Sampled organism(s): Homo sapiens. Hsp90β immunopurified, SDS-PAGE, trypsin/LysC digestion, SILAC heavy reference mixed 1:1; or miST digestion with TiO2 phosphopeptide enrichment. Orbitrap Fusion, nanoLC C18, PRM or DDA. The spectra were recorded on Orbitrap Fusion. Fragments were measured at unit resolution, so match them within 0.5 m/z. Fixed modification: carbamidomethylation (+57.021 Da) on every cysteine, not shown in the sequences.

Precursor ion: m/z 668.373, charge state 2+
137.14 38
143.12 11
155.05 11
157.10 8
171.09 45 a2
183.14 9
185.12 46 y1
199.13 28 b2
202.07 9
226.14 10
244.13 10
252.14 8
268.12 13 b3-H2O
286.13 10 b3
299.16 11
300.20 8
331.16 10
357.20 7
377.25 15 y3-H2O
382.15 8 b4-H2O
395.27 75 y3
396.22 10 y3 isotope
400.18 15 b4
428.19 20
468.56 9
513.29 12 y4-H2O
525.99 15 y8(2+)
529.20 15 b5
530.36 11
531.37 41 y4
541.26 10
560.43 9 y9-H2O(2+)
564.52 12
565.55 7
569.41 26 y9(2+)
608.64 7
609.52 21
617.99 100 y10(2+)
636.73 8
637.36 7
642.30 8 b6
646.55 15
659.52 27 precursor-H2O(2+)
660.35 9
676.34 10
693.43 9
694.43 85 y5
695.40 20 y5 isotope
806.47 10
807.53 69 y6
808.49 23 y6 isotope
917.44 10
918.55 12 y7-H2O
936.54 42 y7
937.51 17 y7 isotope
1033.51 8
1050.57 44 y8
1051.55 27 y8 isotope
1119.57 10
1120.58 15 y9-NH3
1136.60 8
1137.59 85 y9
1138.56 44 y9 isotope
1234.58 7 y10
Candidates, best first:
1. TPSNELYK[Label:13C(6)15N(2)]PLR[Label:13C(6)15N(4)] (almost certain)
Modified residues: a heavy SILAC label on K8 and a heavy SILAC label on R11 | Elemental formula: C47[13C]12H96N10[15N]6O18 | Calculated mass: 1334.7313 Da | Intensity explained: 74% | Backbone bonds with an ion: 9 of 10 | Source protein: Programmed cell death 6-interacting protein (PDCD6IP, Q8WUM4) | Location: 479-489 | Organism: Homo sapiens | Neutral mass: 1334.731 Da | Order taken from the database: P9-L10